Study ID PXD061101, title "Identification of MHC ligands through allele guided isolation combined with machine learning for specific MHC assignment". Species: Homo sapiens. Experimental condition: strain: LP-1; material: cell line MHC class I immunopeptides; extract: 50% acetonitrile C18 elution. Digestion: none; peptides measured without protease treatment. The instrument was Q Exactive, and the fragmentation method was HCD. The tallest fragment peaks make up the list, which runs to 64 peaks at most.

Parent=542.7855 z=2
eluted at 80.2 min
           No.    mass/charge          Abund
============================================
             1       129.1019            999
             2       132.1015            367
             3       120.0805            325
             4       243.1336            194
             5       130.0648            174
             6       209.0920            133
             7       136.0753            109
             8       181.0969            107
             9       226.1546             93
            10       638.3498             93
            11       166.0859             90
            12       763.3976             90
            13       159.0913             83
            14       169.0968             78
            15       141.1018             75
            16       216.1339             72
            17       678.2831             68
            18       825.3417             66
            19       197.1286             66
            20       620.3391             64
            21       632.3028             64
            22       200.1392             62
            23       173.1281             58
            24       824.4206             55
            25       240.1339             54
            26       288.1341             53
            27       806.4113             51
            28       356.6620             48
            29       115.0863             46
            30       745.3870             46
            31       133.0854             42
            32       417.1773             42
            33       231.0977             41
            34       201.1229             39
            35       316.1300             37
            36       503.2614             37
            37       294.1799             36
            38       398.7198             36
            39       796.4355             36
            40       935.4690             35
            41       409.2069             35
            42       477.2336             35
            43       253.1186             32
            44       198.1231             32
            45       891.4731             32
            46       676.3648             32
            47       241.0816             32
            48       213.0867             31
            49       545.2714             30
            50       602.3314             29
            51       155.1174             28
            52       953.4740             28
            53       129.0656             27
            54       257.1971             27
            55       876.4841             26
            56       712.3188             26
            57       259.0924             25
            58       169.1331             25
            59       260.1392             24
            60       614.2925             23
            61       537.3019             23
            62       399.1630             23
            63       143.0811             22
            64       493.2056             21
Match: (pyro)-QPLSKTWEL [99%]
Modifications: cyclisation to pyroglutamate on the N-terminus; Chemical formula: C51H77N11O15; Calculated mass: 1083.5601 Da; Mass error: -3.3 ppm; Protein match: E3 ubiquitin-protein ligase RING2 (RNF2, Q99496); Precursor neutral mass: 1083.556 Da; Residues whose order the peaks leave open: Q1-P2
Fragment ions:
y1+	132.1015
imm W	159.0913
a2+	181.0969
b2+	209.0920
y2-H2O+	243.1336
a3+	294.1799
internal TWE-H2O	399.1630
b4+	409.2069
internal TWE	417.1773
internal SKTW	503.2614
b5+	537.3019
internal KTWE	545.2714
b6-H2O+	620.3391
b6+	638.3498
y5+	676.3648
y6-H2O+	745.3870
y6+	763.3976
a7+	796.4355
b7-H2O+	806.4113
b7+	824.4206
y7+	876.4841
b8+	953.4740